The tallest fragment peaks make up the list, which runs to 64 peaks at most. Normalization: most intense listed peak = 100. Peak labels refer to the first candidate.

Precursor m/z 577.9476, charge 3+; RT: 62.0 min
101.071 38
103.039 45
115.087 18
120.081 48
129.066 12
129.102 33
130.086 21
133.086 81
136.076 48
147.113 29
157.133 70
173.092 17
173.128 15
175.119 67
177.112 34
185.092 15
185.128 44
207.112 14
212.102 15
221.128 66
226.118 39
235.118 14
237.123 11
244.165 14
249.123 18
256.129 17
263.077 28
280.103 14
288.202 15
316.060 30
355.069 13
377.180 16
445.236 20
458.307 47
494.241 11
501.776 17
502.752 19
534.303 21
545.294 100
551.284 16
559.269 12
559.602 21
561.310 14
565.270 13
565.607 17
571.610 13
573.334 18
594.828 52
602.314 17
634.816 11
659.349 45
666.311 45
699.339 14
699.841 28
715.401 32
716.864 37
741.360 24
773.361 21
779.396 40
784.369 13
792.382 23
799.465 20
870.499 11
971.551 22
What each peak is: y1 (147.113) | y5 (551.284) | y6 (666.311) | y7 (779.396) | y9++ (502.752) | b2 (249.123) | b3 (377.180) | y1-H2O (129.102) | y1-NH3 (130.086) | y6-CH4SO (602.314) | y7-CH4SO (715.401) | y9-NH3++ (494.241) | a2 (221.128) | Q immonium (101.071) | F immonium (120.081) | Y immonium (136.076)
Interpretation: TFQTYSPQIDSM(+15.99)AVK - very high, 99%
Monoisotopic mass: 1730.8185 Da
Mass error: +1.4 ppm
Bond coverage: 7 of 14
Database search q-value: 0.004
Neutral mass: 1730.821 Da

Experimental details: enzyme=trypsin. Spectra were acquired on Q Exactive HF.